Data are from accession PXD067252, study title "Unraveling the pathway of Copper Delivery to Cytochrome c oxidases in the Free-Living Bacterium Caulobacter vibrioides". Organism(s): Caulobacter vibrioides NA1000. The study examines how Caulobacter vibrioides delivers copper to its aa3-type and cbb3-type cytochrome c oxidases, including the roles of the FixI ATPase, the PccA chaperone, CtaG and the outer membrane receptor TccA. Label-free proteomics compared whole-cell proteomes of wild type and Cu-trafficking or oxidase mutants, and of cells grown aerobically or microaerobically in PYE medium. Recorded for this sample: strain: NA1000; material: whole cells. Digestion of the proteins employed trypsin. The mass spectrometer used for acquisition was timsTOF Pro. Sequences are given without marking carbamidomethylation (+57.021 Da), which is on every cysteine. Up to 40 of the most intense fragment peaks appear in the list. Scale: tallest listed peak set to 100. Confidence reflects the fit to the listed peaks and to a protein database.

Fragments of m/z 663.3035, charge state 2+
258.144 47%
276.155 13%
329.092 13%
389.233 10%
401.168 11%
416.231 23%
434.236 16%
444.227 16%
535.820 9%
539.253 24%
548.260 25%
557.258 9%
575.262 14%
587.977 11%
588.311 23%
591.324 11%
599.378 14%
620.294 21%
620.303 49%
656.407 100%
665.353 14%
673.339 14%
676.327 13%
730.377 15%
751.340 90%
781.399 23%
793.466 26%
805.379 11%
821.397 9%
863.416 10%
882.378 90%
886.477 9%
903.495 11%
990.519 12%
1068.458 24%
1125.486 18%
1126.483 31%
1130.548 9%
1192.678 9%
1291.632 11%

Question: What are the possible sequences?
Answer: SLGWMMADSTAR
Reliability: 99%
Other candidates: none

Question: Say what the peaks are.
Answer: [(258.144, "b3"), (416.231, "y4-H2O"), (434.236, "y4"), (444.227, "b4"), (557.258, "b5-H2O"), (575.262, "b5"), (620.303, "y6"), (751.340, "y7"), (882.378, "y8"), (1068.458, "y9"), (1125.486, "y10")]

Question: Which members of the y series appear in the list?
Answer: y4, y6, y7, y8, y9 and y10.

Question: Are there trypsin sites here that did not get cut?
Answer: It has none.

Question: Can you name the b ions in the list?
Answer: b3, b4 and b5.

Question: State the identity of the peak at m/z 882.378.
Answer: That peak, m/z 882.378, is y8: the last 8 residues (MMADSTAR), charge 1+.